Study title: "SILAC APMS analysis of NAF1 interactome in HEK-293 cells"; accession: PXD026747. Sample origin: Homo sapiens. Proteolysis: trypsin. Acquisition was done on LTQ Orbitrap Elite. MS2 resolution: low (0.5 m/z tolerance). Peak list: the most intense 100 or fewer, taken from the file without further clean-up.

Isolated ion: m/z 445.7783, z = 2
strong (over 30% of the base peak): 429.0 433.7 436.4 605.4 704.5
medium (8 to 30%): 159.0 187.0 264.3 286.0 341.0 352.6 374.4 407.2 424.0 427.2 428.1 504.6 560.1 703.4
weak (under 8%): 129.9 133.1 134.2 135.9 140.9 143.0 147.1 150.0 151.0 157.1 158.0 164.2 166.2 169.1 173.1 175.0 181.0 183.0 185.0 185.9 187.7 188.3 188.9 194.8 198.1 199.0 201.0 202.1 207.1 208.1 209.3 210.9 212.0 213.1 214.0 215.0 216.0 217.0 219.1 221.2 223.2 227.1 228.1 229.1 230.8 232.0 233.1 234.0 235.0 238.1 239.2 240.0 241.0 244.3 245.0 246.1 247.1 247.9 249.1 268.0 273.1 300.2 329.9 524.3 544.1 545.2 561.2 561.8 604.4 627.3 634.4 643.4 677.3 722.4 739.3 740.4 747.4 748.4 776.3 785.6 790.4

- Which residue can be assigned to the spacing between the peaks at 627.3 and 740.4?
  A difference of 113.1 is observed; it matches leucine or isoleucine (L/I), residue mass 113.1.

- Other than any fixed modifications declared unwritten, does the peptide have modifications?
  Yes: a SILAC label on K8.

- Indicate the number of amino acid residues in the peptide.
  8 amino acid residues.

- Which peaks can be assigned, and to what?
  y2 at 264.3, y5 at 605.4, y6 at 704.5, y6(2+) at 352.6, b2 at 187.0, b3 at 286.0, b6 at 627.3, b7 at 740.4, y2-17 at 247.1, b3-18 at 268.0, b7-18 at 722.4, a2 at 159.0, p-18(2+) at 436.4

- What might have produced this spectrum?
  DAVEVLIK[+4.0251], high

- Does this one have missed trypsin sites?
  Zero missed sites.

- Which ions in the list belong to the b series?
  b2, b3, b6 and b7.

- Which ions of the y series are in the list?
  y2, y5 and y6.

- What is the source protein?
  Uveal autoantigen with coiled-coil domains and ankyrin repeats (UACA, Q9BZF9), residues 214 to 221.